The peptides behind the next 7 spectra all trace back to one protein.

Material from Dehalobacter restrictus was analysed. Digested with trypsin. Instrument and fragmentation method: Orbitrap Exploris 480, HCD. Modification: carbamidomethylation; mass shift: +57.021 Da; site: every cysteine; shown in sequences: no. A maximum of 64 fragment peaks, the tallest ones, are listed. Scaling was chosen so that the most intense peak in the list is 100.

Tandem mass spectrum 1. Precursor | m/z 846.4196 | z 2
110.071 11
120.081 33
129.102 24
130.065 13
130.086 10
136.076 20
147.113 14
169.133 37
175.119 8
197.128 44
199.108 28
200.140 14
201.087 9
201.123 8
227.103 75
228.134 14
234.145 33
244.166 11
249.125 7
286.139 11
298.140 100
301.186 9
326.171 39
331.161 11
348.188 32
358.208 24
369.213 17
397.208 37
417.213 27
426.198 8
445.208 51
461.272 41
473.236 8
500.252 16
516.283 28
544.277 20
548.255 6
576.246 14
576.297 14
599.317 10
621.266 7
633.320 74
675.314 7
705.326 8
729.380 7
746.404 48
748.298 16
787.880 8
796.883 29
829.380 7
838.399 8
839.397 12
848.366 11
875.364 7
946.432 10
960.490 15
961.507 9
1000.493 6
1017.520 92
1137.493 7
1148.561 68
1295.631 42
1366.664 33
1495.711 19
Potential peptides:
  VPEAFMGDVIGDLNSK (99%)
Ion assignments: 120.081: imm(F), 129.102: y_1-H2O, 130.086: y_1-NH3, 147.113: y_1, 169.133: a_2, 197.128: b_2, 199.108: int PE-CO, 200.140: int LN-CO, 201.087: int EA, 227.103: int PE, 228.134: int LN, 234.145: y_2, 286.139: int IGD, 298.140: int PEA, 326.171: b_3, 331.161: y_3-NH3, 348.188: y_3, 369.213: a_4, 397.208: b_4, 445.208: int PEAF, 461.272: y_4, 516.283: a_5, 544.277: b_5, 576.246: int PEAFM, 576.297: y_5, 633.320: y_6, 675.314: b_6, 729.380: y_7-NH3, 746.404: y_7, 787.880: y_15-H2O++, 796.883: y_15++, 946.432: b_9, 1000.493: y_10-NH3, 1017.520: y_10, 1148.561: y_11, 1295.631: y_12, 1366.664: y_13, 1495.711: y_14

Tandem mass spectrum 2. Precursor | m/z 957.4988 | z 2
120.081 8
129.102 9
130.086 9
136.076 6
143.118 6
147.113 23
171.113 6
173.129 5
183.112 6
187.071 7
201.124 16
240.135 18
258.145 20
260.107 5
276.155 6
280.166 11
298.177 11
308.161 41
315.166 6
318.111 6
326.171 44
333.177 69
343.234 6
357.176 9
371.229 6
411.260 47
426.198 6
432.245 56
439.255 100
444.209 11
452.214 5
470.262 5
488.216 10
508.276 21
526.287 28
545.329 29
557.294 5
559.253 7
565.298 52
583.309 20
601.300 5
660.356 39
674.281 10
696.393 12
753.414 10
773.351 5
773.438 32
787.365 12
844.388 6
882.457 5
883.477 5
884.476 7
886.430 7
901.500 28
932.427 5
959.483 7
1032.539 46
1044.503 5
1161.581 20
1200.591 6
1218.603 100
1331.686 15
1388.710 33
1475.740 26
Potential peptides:
  (-17.03)-QTILSGLGEMQLDIVGEK (99%)
Ion assignments: 129.102: y_1-H2O, 130.086: y_1-NH3, 143.118: int GL-CO, 147.113: y_1, 171.113: int GL, 173.129: int LS-CO, 183.112: int LS-H2O, 187.071: int GE, 201.124: int LS, 258.145: y_2-H2O, 260.107: int MQ, 276.155: y_2, 298.177: a_3, 308.161: b_3-H2O, 315.166: y_3-H2O, 318.111: int GEM, 326.171: b_3, 333.177: y_3, 357.176: int QLD, 371.229: int ILSG, 411.260: a_4, 432.245: y_4, 439.255: b_4, 470.262: int QLDI, 488.216: int MQLD, 508.276: b_5-H2O, 526.287: b_5, 545.329: y_5, 565.298: b_6-H2O, 583.309: b_6, 660.356: y_6, 696.393: b_7, 753.414: b_8, 773.438: y_7, 882.457: b_9, 884.476: y_8-NH3, 901.500: y_8, 1032.539: y_9, 1161.581: y_10, 1200.591: y_11-H2O, 1218.603: y_11, 1331.686: y_12, 1388.710: y_13, 1475.740: y_14

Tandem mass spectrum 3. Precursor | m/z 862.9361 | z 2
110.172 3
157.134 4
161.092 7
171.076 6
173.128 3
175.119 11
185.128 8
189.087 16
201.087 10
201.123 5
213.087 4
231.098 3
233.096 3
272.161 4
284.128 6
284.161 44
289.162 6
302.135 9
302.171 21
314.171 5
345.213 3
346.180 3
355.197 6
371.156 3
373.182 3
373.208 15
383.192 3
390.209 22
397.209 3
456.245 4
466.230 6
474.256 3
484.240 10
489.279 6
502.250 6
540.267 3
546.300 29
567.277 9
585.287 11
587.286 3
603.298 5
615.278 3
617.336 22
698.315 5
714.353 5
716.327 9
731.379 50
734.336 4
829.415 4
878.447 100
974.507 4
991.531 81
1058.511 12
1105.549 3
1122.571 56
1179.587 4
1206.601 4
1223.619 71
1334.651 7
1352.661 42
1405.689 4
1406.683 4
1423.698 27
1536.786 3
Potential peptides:
  TSLAETMLFNAGVTNR (99%)
Ion assignments: 157.134: int LA-CO, 161.092: a_2, 171.076: b_2-H2O, 173.128: int SL-CO, 175.119: y_1, 185.128: int LA, 189.087: b_2, 201.087: int AE, 201.123: int SL, 213.087: int ET-H2O, 231.098: int ET, 233.096: int TM, 272.161: int SLA, 284.161: b_3-H2O, 289.162: y_2, 302.135: int AET, 302.171: b_3, 314.171: int LAE, 345.213: a_4, 346.180: int TML, 355.197: b_4-H2O, 373.182: y_3-NH3, 373.208: b_4, 390.209: y_3, 474.256: a_5, 484.240: b_5-H2O, 489.279: y_4, 502.250: b_5, 546.300: y_5, 585.287: b_6-H2O, 603.298: b_6, 617.336: y_6, 714.353: y_7-NH3, 716.327: b_7-H2O, 731.379: y_7, 734.336: b_7, 829.415: b_8-H2O, 878.447: y_8, 974.507: y_9-NH3, 991.531: y_9, 1105.549: y_10-NH3, 1122.571: y_10, 1206.601: y_11-NH3, 1223.619: y_11, 1334.651: y_12-H2O, 1352.661: y_12, 1405.689: y_13-H2O, 1406.683: y_13-NH3, 1423.698: y_13, 1536.786: y_14

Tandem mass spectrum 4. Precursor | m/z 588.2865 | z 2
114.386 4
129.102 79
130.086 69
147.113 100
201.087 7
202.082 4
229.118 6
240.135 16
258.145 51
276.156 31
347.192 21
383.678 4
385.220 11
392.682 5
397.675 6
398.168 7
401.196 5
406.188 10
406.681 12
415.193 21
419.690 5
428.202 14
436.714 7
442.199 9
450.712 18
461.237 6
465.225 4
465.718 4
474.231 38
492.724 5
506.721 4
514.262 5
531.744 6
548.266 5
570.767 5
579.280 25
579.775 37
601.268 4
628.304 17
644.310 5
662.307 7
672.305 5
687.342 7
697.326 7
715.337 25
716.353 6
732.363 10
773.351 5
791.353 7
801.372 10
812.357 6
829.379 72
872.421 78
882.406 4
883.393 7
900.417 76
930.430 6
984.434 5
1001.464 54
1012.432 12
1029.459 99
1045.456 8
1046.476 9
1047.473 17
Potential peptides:
  LDRENSNAEK (99%)
Ion assignments: 129.102: y_1-H2O, 130.086: y_1-NH3, 147.113: y_1, 201.087: int AE, 202.082: int NS, 229.118: b_2, 258.145: y_2-H2O, 276.156: y_2, 347.192: y_3, 385.220: b_3, 406.188: b_7-H2O++, 406.681: b_7-NH3++, 415.193: b_7++, 442.199: b_8-NH3++, 450.712: b_8++, 461.237: y_4, 465.225: y_8-H2O++, 465.718: y_8-NH3++, 474.231: y_8++, 506.721: b_9-NH3++, 514.262: b_4, 531.744: y_9++, 548.266: y_5, 579.280: precursor-H2O++, 579.775: precursor-NH3++, 628.304: b_5, 662.307: y_6, 687.342: a_6, 697.326: b_6-H2O, 715.337: b_6, 791.353: y_7, 812.357: b_7-NH3, 829.379: b_7, 872.421: a_8, 882.406: b_8-H2O, 883.393: b_8-NH3, 900.417: b_8, 930.430: y_8-NH3, 1001.464: a_9, 1012.432: b_9-NH3, 1029.459: b_9, 1045.456: y_9-NH3

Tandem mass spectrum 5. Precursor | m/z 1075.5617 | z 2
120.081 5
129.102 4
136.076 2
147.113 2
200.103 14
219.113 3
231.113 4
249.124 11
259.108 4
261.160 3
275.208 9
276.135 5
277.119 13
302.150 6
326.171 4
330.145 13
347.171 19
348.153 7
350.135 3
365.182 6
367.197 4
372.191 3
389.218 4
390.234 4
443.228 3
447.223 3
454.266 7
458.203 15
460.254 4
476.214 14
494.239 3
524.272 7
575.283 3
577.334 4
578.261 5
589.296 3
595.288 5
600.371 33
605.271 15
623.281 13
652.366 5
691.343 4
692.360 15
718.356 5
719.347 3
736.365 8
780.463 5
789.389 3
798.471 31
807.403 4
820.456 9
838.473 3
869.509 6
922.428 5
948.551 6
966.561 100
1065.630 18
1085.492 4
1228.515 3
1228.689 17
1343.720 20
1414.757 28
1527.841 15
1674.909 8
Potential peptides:
  EFAQFLADYVPAPTPIDKK (99%)
Ion assignments: 120.081: imm(F), 129.102: y_1-H2O, 136.076: imm(Y), 147.113: y_1, 200.103: int AQ, 219.113: int FA, 249.124: a_2, 259.108: b_2-H2O, 261.160: int FL, 275.208: y_2, 276.135: int QF, 277.119: b_2, 326.171: int PID, 330.145: b_3-H2O, 347.171: int FAQ, 348.153: b_3, 350.135: int ADY, 367.197: int PAPT, 389.218: int QFL, 390.234: y_3, 447.223: int FLAD, 454.266: int PIDK, 458.203: b_4-H2O, 460.254: int AQFL, 476.214: b_4, 494.239: int FAQF, 524.272: int PTPID, 577.334: int PAPTPI, 595.288: a_5, 600.371: y_5, 605.271: b_5-H2O, 623.281: b_5, 652.366: int PTPIDK, 718.356: b_6-H2O, 736.365: b_6, 780.463: y_7-H2O, 789.389: b_7-H2O, 798.471: y_7, 807.403: b_7, 869.509: y_8, 922.428: b_8, 948.551: y_9-H2O, 966.561: y_9, 1065.630: y_10, 1085.492: b_9, 1228.689: y_11, 1343.720: y_12, 1414.757: y_13, 1527.841: y_14, 1674.909: y_15

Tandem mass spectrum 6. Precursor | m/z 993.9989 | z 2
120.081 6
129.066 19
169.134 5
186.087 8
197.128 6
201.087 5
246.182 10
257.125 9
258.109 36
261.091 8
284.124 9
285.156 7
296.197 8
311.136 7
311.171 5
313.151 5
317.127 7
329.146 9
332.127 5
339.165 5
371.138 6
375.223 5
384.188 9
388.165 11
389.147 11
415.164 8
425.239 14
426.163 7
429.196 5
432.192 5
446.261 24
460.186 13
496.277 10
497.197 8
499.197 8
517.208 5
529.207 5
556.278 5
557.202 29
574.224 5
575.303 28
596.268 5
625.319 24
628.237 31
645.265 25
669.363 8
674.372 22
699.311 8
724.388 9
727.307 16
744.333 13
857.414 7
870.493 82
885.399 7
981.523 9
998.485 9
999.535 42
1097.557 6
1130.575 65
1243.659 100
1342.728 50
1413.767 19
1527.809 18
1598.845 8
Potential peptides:
  GAEMANAVLMEPVVEAEVK (99%)
Ion assignments: 129.066: b_2, 169.134: int PV-CO, 186.087: int AN, 197.128: int PV, 201.087: int AE, 246.182: y_2, 257.125: int ANA, 258.109: b_3, 261.091: int EM, 285.156: int NAV, 296.197: int PVV, 317.127: int MAN, 332.127: int AEM, 371.138: b_4-H2O, 375.223: y_3, 388.165: int MANA, 389.147: b_4, 425.239: int EPVV, 429.196: int VEAE, 432.192: a_5, 446.261: y_4, 460.186: b_5, 496.277: int PVVEA, 557.202: b_6-NH3, 574.224: b_6, 575.303: y_5, 625.319: int PVVEAE, 628.237: b_7-NH3, 645.265: b_7, 674.372: y_6, 727.307: b_8-NH3, 744.333: b_8, 857.414: b_9, 870.493: y_8, 981.523: y_9-H2O, 999.535: y_9, 1130.575: y_10, 1243.659: y_11, 1342.728: y_12, 1413.767: y_13, 1527.809: y_14, 1598.845: y_15

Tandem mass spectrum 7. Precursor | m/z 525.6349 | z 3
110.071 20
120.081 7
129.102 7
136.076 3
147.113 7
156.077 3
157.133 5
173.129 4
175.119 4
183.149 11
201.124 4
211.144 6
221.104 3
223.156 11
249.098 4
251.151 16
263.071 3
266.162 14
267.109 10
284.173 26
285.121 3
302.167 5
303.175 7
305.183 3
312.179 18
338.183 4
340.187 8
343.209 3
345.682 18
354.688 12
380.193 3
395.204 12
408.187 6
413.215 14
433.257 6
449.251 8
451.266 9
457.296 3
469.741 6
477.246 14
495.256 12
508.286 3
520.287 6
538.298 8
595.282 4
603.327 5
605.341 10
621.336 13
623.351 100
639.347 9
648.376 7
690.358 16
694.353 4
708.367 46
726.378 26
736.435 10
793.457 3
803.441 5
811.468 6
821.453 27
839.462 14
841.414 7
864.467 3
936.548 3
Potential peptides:
  HISISTSLIPIEHK (99%)
Ion assignments: 110.071: imm(H), 129.102: y_1-H2O, 147.113: y_1, 173.129: int IS-CO, 183.149: int IP-CO, 201.124: int IS, 211.144: int IP, 223.156: a_2, 249.098: int EH-H2O, 251.151: b_2, 266.162: y_2-H2O, 267.109: int EH, 284.173: y_2, 303.175: y_5-H2O++, 312.179: y_5++, 338.183: b_3, 340.187: int PIE, 354.688: b_7-H2O++, 380.193: int IEH, 395.204: y_3-H2O, 413.215: y_3, 433.257: b_4-H2O, 451.266: b_4, 477.246: int PIEH, 508.286: y_4-H2O, 520.287: b_5-H2O, 538.298: b_5, 605.341: y_5-H2O, 621.336: b_6-H2O, 623.351: y_5, 639.347: b_6, 708.367: b_7-H2O, 726.378: b_7, 736.435: y_6, 811.468: a_8, 821.453: b_8-H2O, 839.462: b_8, 936.548: y_8

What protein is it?
Elongation factor G (GQ588_08695, A0A857DHC2).

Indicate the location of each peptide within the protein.
TSLAETMLFNAGVTNR (23-38), HISISTSLIPIEHK (59-72), LDRENSNAEK (136-145), EFAQFLADYVPAPTPIDKK (253-271), QTILSGLGEMQLDIVGEK (409-426), GAEMANAVLMEPVVEAEVK (553-571), VPEAFMGDVIGDLNSK (572-587).

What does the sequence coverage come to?
covered=112; length=659 residues; coverage=17%